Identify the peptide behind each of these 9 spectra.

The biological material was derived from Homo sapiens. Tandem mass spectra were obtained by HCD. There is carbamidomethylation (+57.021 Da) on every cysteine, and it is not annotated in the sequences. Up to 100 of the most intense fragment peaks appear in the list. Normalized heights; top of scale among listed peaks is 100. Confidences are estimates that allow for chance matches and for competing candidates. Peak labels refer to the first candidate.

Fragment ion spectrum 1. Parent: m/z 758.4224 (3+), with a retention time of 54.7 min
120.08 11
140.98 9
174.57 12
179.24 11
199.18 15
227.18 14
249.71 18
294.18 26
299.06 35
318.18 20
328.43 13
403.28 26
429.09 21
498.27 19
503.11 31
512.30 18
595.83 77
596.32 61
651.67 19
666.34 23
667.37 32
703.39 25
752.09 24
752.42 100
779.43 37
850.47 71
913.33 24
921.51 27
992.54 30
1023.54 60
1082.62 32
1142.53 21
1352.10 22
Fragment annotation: 752.42 (p-H2O(3+)); 595.83 (y12(2+)); 850.47 (y8); 1023.54 (y19(2+)); 779.43 (y7); 992.54 (y10); 921.51 (y9); 703.39 (b13-H2O(2+)); 666.34 (y6); 199.18 (int. II-CO); 227.18 (int. II)
Peptide call: LNVMRIINEPTAAAIAYGLDK
Chance of being right: 0.90
Alternative assignments: nothing close
Formula: C101H169N27O30S | Calculated monoisotopic mass: 2272.2249 Da | Protein match: Endoplasmic reticulum chaperone BiP (HSPA5, P11021) | Taxon: Homo sapiens

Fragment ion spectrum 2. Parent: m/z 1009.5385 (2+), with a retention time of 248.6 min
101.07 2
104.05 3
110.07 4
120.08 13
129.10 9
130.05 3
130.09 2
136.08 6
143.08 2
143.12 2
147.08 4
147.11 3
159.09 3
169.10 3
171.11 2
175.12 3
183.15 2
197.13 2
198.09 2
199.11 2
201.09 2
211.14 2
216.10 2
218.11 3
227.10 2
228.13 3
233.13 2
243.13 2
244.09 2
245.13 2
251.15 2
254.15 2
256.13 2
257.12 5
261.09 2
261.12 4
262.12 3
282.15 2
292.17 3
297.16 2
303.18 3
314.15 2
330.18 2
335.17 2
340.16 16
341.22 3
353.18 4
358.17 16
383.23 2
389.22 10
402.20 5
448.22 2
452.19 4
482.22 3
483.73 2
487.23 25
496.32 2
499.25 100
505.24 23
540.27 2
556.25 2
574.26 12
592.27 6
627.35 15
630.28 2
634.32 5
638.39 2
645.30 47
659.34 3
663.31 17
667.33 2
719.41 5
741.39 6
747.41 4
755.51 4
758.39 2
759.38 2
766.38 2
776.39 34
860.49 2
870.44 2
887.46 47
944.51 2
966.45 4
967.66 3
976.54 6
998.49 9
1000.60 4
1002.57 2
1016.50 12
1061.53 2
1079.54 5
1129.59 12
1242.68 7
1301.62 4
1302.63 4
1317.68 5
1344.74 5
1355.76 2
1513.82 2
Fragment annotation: 499.25 (y5); 887.46 (y8); 645.30 (b6-H2O); 776.39 (b7); 487.23 (b4-H2O); 505.24 (b4); 663.31 (b6); 358.17 (b3); 340.16 (b3-H2O); 627.35 (y6); 120.08 (Imm-F); 574.26 (b5-H2O); 1129.59 (y10); 1016.50 (y9); 389.22 (int. PYK); 998.49 (y9-H2O); 1242.68 (y11); 592.27 (b5); 136.08 (Imm-Y); 402.20 (y4); 257.12 (b2); 147.08 (y1); 353.18 (int. PPSA); 261.12 (int. PY); 292.17 (int. YK); 218.11 (y2); 482.22 (y5-NH3); 130.05 (y1-NH3); 1355.76 (y12); 198.09 (int. NT-H2O); 256.13 (int. PSA); 216.10 (int. NT); 1002.57 (b9); 227.10 (int. EP); 330.18 (a3); 243.13 (int. LE); 282.15 (int. PPS); 199.11 (int. EP-CO); 101.07 (Imm-Q); 233.13 (int. PY-CO); 143.08 (b1); 870.44 (y8-NH3); 758.39 (b7-H2O); 1513.82 (y14); 201.09 (y2-NH3)
Peptide call: [+43.0058]-VNTFSALLLEPYKPPSAQ
Chance of being right: 0.99
Alternative assignments: nothing close
Formula: C93H144N22O28 | Calculated monoisotopic mass: 2017.0520 Da | Protein match: ATPase GET3 (GET3, O43681) | Taxon: Homo sapiens

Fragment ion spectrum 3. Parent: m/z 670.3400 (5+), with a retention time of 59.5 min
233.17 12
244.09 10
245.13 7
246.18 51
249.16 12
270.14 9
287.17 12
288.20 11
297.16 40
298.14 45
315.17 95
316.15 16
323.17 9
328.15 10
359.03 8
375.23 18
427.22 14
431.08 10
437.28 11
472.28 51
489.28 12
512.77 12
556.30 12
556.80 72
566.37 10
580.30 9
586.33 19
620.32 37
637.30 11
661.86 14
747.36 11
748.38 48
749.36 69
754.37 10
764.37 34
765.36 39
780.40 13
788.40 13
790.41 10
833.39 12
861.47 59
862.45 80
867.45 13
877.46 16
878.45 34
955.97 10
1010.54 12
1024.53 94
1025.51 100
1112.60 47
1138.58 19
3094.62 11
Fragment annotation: 315.17 (int. NSL); 1024.53 (y8); 861.47 (y7); 748.38 (y6); 297.16 (int. NSL-H2O); 620.32 (y5); 375.23 (y3); 867.45 (b23(3+)); 489.28 (y4); 512.77 (y8(2+)); 288.20 (y2)
Peptide call: [+43.0058]-GYADSVKGRFTISRDNAKNSLYLQMNSLR
Chance of being right: 0.90
Alternative assignments: nothing close
Formula: C143H231N45O46S | Calculated monoisotopic mass: 3346.6841 Da

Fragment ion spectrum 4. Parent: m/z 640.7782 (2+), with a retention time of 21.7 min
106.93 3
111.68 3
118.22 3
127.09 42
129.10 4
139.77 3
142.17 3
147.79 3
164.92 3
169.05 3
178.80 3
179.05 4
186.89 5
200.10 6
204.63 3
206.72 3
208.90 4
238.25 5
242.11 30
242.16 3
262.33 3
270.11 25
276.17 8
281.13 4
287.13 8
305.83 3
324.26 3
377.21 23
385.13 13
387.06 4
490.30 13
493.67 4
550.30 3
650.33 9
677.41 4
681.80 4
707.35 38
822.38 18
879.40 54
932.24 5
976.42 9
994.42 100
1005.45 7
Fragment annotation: 994.42 (y9); 879.40 (y8); 707.35 (y6); 270.11 (b2-NH3); 377.21 (y3); 822.38 (y7); 385.13 (b3-NH3); 490.30 (y4); 976.42 (y9-H2O); 650.33 (y5); 276.17 (y2); 287.13 (b2)
Peptide call: [+43.0058]-DKDGDGCITTR
Chance of being right: 0.99
Alternative assignments: nothing close
Formula: C48H81N17O22S | Calculated monoisotopic mass: 1279.5463 Da | Protein match: Calmodulin-like protein 3 (CALML3, P27482) | Taxon: Homo sapiens

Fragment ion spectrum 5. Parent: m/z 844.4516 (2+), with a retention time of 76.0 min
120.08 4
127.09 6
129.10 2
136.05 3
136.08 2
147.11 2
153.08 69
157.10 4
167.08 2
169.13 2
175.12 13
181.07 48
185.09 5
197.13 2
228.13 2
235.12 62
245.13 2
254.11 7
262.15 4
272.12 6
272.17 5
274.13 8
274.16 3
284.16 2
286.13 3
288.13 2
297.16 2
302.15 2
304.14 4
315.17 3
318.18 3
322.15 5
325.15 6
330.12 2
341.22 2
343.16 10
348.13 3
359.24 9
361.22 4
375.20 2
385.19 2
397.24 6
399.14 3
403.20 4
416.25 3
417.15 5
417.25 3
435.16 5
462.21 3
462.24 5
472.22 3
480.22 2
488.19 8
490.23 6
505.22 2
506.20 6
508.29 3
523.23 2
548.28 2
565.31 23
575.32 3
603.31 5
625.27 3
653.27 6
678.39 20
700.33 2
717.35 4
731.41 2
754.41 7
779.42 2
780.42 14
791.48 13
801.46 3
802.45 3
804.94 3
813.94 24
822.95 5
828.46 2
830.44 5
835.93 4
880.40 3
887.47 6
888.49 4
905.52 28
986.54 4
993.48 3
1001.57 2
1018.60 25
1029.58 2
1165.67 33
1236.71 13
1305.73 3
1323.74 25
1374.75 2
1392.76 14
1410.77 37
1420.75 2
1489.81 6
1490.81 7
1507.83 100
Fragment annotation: 1507.83 (y14); 153.08 (a1); 181.07 (b1); 1410.77 (y13); 1165.67 (y10); 905.52 (y8); 1018.60 (y9); 1323.74 (y12); 565.31 (y5); 678.39 (y6); 1392.76 (y13-H2O); 791.48 (y7); 1236.71 (y11); 175.12 (y1); 343.16 (int. PSSA); 254.11 (int. PSS-H2O); 1490.81 (y14-NH3); 754.41 (y14(2+)); 272.12 (int. PSS); 490.23 (int. PSSAF); 1489.81 (y14-H2O); 185.09 (int. PS); 603.31 (int. PSSAFL); 835.93 (p-NH3(2+)); 120.08 (Imm-F); 262.15 (y2); 361.22 (y3); 157.10 (int. PS-CO); 888.49 (y8-NH3); 508.29 (y4); 417.25 (int. IGFV); 318.18 (int. IGF); 880.40 (b8-NH3); 1305.73 (y12-H2O); 993.48 (b9-NH3); 341.22 (int. LNL); 523.23 (b5); 375.20 (int. FLN); 167.08 (int. PS-H2O); 228.13 (int. LN); 245.13 (y2-NH3); 505.22 (b5-H2O); 1001.57 (y9-NH3); 548.28 (y5-NH3)
Peptide call: [+43.0058]-HPSSAFLNLIGFVSR
Chance of being right: 0.99
Alternative assignments: nothing close
Formula: C77H118N22O21 | Calculated monoisotopic mass: 1686.8842 Da | Protein match: Biliverdin reductase A (BLVRA, P53004) | Taxon: Homo sapiens

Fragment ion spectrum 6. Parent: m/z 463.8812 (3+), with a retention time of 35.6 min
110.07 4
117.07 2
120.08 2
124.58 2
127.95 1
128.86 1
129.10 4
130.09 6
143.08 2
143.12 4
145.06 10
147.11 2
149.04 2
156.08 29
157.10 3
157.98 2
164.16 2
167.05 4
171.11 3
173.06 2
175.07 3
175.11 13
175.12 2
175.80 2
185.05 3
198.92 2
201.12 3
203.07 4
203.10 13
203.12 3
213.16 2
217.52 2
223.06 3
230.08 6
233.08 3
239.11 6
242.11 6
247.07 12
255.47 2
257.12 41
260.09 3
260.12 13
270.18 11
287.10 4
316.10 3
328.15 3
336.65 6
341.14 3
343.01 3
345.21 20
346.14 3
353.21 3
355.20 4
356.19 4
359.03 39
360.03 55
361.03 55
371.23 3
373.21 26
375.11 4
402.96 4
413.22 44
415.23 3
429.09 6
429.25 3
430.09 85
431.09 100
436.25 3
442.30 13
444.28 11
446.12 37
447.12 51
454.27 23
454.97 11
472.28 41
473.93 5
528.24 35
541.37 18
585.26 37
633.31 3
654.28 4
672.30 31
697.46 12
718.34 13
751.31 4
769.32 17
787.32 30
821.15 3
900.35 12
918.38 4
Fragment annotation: 413.22 (y4); 472.28 (b5); 257.12 (y2); 585.26 (y6); 528.24 (y5); 672.30 (y7); 787.32 (y8); 156.08 (y1); 373.21 (b4); 454.27 (b5-H2O); 345.21 (a4); 769.32 (y8-H2O); 203.10 (b2); 175.11 (a2); 718.34 (b7); 260.12 (b3); 900.35 (y9-H2O); 270.18 (int. GIV); 444.28 (a5); 239.11 (y2-H2O); 230.08 (int. GDG); 242.11 (b3-H2O); 336.65 (y7(2+)); 110.07 (Imm-H); 355.20 (b4-H2O); 375.11 (int. DSGD); 654.28 (y7-H2O); 356.19 (y3); 371.23 (int. TGIV); 260.09 (int. DSG); 346.14 (int. VMD)
Peptide call: TTGIVMDSGDGVTH
Chance of being right: 0.99
Alternative assignments: nothing close
Formula: C56H92N16O23S | Calculated monoisotopic mass: 1388.6242 Da

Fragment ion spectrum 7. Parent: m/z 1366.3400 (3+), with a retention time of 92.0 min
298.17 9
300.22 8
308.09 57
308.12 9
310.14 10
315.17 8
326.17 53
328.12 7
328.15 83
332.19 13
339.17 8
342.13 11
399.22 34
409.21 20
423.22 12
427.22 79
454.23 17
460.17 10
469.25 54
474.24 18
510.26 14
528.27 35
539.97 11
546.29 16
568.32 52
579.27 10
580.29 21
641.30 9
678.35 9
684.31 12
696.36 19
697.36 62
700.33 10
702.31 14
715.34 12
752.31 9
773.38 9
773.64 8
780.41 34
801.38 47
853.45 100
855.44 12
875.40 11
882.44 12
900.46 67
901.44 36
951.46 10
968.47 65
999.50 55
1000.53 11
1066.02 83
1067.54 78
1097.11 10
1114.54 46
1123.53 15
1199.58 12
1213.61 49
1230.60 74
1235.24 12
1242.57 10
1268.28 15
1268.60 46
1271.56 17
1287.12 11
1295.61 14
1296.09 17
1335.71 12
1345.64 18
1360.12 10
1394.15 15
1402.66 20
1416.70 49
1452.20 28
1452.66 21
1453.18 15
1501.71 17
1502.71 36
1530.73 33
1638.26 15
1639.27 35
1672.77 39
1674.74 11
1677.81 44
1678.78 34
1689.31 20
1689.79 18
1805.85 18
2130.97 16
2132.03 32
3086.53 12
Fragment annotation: 853.45 (y8); 328.15 (int. TPE); 427.22 (int. TPEV); 1067.54 (y10); 1230.60 (y11); 968.47 (y9); 697.36 (y6); 469.25 (y4); 326.17 (int. PEV); 568.32 (y5); 1416.70 (y12); 1268.60 (b22-NH3(2+)); 1805.85 (b31-H2O(2+)); 454.23 (int. PEVQ); 332.19 (y3); 342.13 (int. EDP); 310.14 (int. TPE-H2O); 700.33 (y12-NH3(2+)); 951.46 (y9-NH3); 315.17 (y3-NH3)
Peptide call: [+42.0106]-SRTPEVTCVVVDVSHEDPEVQFKWYVDGVEVHNAK
Chance of being right: 0.90
Alternative assignments: nothing close
Formula: C181H274N48O59S | Calculated monoisotopic mass: 4095.9636 Da | Protein match: Immunoglobulin heavy constant gamma 3 (IGHG3, P01860) | Taxon: Homo sapiens

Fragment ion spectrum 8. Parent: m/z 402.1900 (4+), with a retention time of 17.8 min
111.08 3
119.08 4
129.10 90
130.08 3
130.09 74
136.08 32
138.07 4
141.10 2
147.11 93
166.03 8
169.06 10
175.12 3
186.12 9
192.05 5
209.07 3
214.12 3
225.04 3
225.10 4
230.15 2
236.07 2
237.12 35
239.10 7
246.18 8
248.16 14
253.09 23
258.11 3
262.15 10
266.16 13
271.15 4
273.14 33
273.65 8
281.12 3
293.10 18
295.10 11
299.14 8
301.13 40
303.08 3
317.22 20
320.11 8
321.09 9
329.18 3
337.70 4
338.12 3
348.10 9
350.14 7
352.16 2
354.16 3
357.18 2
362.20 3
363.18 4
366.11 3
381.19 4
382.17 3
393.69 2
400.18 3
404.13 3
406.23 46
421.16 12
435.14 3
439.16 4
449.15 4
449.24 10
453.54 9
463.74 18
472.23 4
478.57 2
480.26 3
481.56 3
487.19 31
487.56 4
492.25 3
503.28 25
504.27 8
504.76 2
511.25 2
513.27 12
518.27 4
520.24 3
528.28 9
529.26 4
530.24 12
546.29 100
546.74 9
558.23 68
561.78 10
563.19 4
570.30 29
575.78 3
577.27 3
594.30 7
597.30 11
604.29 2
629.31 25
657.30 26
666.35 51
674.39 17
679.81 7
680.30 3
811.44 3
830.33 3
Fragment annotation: 546.29 (y5); 147.11 (y1); 129.10 (y1-H2O); 130.09 (y1-NH3); 406.23 (y7(2+)); 136.08 (Imm-Y); 570.30 (y10(2+)); 463.74 (y8(2+)); 674.39 (y6); 248.16 (y2); 513.27 (y9(2+)); 561.78 (y10-NH3(2+)); 449.24 (y4); 528.28 (y5-H2O); 273.65 (y5(2+)); 299.14 (int. PSN); 504.27 (y9-H2O(2+)); 563.19 (b4-H2O); 337.70 (y6(2+)); 271.15 (y7(3+)); 529.26 (y5-NH3); 449.15 (b3-H2O); 381.19 (int. DHK); 439.16 (a3); 811.44 (y7); 354.16 (b8(3+)); 362.20 (y3); 329.18 (y6-NH3(2+)); 480.26 (int. VDHK); 281.12 (int. PSN-H2O); 400.18 (int. PSNT); 352.16 (int. VDH); 230.15 (y2-H2O); 504.76 (y9-NH3(2+))
Peptide call: [+42.0106]-YTCNVDHKPSNTK
Chance of being right: 0.99
Alternative assignments: nothing close
Formula: C67H104N20O24S | Calculated monoisotopic mass: 1604.7253 Da

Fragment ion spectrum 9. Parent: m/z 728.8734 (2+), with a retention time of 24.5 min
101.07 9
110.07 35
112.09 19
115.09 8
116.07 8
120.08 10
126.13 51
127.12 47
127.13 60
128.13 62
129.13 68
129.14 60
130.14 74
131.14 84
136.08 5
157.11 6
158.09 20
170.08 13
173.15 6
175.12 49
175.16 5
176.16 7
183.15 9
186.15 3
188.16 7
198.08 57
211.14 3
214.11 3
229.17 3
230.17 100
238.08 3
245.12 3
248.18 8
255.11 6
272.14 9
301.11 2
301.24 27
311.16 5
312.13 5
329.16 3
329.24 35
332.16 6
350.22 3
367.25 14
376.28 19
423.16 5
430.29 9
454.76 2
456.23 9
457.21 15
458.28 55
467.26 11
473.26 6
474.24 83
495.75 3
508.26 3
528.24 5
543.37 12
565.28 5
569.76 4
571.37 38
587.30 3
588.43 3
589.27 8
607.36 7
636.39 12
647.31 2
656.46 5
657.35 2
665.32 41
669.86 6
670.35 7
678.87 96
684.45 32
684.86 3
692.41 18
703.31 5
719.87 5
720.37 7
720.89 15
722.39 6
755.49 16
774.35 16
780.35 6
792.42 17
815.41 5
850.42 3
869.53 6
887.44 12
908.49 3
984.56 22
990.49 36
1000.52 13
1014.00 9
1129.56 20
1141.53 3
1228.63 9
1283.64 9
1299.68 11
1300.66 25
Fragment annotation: 678.87 (y12(2+)); 474.24 (y4); 175.12 (y1); 1129.56 (y10); 158.09 (y1-NH3); 112.09 (Imm-R-NH3); 774.35 (y7); 457.21 (y4-NH3); 1000.52 (y9); 887.44 (y8); 1228.63 (y11); 456.23 (y4-H2O); 272.14 (y2-NH3); 101.07 (Imm-Q); 589.27 (y5); 720.37 (p-NH3(2+)); 670.35 (y12-NH3(2+)); 157.11 (y1-H2O); 669.86 (y12-H2O(2+)); 565.28 (y10(2+)); 719.87 (p-H2O(2+)); 703.31 (y6); 329.16 (y3-NH3); 301.11 (int. AND)
Peptide call: [+43.0058]-GKVEIIANDQGNR
Chance of being right: 0.90
Alternative assignments: nothing close
Formula: C59H101N21O22 | Calculated monoisotopic mass: 1455.7430 Da